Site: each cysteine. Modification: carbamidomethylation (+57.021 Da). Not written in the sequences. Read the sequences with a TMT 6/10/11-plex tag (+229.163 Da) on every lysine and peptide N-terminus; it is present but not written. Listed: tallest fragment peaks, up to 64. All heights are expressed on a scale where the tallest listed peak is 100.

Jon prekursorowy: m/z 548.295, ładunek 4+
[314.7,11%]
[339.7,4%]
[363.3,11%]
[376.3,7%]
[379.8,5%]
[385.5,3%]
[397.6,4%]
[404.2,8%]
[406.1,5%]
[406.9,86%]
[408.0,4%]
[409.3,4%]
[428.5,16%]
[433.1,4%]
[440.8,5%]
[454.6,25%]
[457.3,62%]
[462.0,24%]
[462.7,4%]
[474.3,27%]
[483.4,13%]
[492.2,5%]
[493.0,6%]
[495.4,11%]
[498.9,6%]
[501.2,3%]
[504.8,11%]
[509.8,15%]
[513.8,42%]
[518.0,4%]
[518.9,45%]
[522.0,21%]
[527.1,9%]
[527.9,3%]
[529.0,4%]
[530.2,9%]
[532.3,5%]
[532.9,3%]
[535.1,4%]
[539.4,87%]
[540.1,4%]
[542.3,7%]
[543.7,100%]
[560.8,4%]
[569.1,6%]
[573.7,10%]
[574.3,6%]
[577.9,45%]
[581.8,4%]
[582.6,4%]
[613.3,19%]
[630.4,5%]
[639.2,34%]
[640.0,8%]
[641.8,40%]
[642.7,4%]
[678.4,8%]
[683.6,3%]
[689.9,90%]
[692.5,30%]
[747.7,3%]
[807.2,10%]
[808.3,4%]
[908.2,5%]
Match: VYWETGAQITSPHDK - 0.99
Mods: only the fixed ones | Chemical formula: C94[13C]8H154N22[15N]2O29 | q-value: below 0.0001 | From protein: Glucose 1,6-bisphosphate synthase (Pgm2l1, Q8CAA7) | Residues: 186-200 | Taxon: Mus musculus | Order taken from the database: V1-Y2, H13-D14
Fragment ions: 543.7 = p-H2O^4 | 689.9 = b10^2 | 406.9 = y5^2 | 457.3 = y6^2 | 518.9 = b7^2 | 577.9 = y8^2 | 513.8 = y7^2 | 641.8 = y10^2 | 639.2 = b9^2 | 692.5 = y11^2 | 474.3 = b2-H2O or y2-NH3 | 462.0 = y11^3 | 613.3 = y9^2 | 428.5 = y10^3 | 509.8 = b7-H2O^2 | 483.4 = b6^2 | 314.7 = y3^2 | 363.3 = y4^2 | 678.4 = b3 | 376.3 = y1 | 492.2 = b2

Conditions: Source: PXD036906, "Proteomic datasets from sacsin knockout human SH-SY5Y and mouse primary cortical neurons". The sample was prepared from Mus musculus. Protease used: trypsin. The method of fragmentation was CID. MS2 resolution: low (0.5 m/z tolerance).